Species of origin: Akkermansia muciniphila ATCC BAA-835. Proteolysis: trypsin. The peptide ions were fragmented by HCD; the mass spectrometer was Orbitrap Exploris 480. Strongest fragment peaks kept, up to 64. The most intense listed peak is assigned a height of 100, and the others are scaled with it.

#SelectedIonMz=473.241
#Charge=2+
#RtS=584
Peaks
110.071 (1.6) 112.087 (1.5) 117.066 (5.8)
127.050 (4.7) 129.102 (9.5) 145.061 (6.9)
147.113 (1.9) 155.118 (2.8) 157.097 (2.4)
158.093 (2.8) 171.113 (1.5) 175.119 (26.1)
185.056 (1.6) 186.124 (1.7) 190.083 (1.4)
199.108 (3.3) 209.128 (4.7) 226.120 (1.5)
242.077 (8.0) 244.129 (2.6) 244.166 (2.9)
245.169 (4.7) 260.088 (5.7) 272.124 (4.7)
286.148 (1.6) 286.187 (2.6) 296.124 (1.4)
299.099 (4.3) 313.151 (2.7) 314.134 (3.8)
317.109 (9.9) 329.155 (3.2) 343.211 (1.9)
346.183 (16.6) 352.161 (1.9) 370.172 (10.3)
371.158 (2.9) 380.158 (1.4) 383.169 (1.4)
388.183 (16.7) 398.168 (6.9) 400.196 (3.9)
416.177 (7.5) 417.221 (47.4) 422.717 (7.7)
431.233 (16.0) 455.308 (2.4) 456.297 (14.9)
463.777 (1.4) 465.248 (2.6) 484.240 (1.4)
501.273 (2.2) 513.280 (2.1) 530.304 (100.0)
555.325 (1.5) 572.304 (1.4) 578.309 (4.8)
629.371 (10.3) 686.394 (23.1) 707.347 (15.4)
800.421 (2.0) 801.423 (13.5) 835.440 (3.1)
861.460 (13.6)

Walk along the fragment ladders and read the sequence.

For precursor m/z 473.241 and charge 2+: neutral mass 944.467 Da.

In the y series, reading runs from the C-terminus and begins at water plus a proton (19.018):
y1 175.119: +156.101 = R
y3 346.183: +171.064 = perhaps G + N (order unknown)
y4 417.221: +71.038 = A
y5 530.304: +113.083 = L/I
y6 629.371: +99.067 = V
y7 686.394: +57.023 = G
y8 801.423: +115.029 = D
Gap from the last y ion to MH+: 144.05 = perhaps G + S (order unknown)

Reading from the N-terminal end, the b series starts at a proton (1.007):
b2 145.061: +144.054 = perhaps G + S (order unknown)
b3 260.088: +115.027 = D
b4 317.109: +57.021 = G
b5 416.177: +99.068 = V

These singly charged ions give only part of the sequence: <144.054>DGVLA<171.064>R. Read L as L or I.

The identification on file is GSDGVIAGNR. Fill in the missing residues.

144.054: GS, 144.053 by calculation
171.064: GN, 171.064 by calculation
Peptide mass: 944.468 Da (calculated).

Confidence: 99%
Peak identities:
  175.12 y1
  346.18 y3
  417.22 y4
  530.30 y5
  629.37 y6
  686.39 y7
  801.42 y8
  145.06 b2
  260.09 b3
  317.11 b4
  416.18 b5
  158.09 y1-NH3
  329.16 y3-NH3
  400.20 y4-NH3
  513.28 y5-NH3
  127.05 b2-H2O
  242.08 b3-H2O
  299.10 b4-H2O
  398.17 b5-H2O
  117.07 a2
  388.18 a5
  129.10 GV-CO internal
  157.10 GV internal
  272.12 DGV internal
  112.09 immonium R-NH3